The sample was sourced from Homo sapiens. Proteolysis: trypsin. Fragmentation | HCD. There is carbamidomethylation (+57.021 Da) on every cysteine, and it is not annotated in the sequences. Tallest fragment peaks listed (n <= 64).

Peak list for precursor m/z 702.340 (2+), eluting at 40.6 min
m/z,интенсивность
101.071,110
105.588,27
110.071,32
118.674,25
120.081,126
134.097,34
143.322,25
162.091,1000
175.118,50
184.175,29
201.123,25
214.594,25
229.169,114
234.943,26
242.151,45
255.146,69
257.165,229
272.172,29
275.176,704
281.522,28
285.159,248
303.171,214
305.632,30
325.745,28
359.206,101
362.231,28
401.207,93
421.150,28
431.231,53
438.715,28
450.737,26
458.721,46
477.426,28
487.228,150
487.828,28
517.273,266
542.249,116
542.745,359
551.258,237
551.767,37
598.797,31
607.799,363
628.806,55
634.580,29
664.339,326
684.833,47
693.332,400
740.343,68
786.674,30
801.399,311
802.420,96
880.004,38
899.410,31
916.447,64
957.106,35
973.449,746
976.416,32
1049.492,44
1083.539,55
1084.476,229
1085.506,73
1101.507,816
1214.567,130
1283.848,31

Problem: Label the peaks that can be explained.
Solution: 175.118 y1 +R, 272.172 y2 +P, 359.206 y3 +S, 517.273 y5 +GT, 664.339 y6 +F, 801.399 y7 +H, 401.207 y7++, 458.721 y8++ +D, 973.449 y9 +G, 487.228 y9++, 1101.507 y10 +Q, 551.258 y10++, 607.799 y11++ +L, 303.171 b2 +[Acetyl]-FL, 431.231 b3 +Q, 740.343 b6 +GDH, 255.146 y2-NH3, 899.410 y8-NH3, 1084.476 y10-NH3, 542.249 y10-H2O++, 542.745 y10-NH3++, 598.797 y11-H2O++, 285.159 b2-H2O, 162.091 a1, 275.176 a2, 693.332 prec-H2O++, 242.151 internal-LQ, 101.071 imm(Q), 110.071 imm(H), 120.081 imm(F)

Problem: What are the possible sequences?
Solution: [Acetyl]-FLQGDHFGTSPR (0.99)

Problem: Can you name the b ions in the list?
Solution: b2, b3 and b6.

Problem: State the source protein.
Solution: Thyroglobulin (TG, P01266), residues 1424 to 1435.

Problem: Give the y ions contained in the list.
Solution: y1, y2, y3, y5, y6, y7, y8, y9, y10 and y11.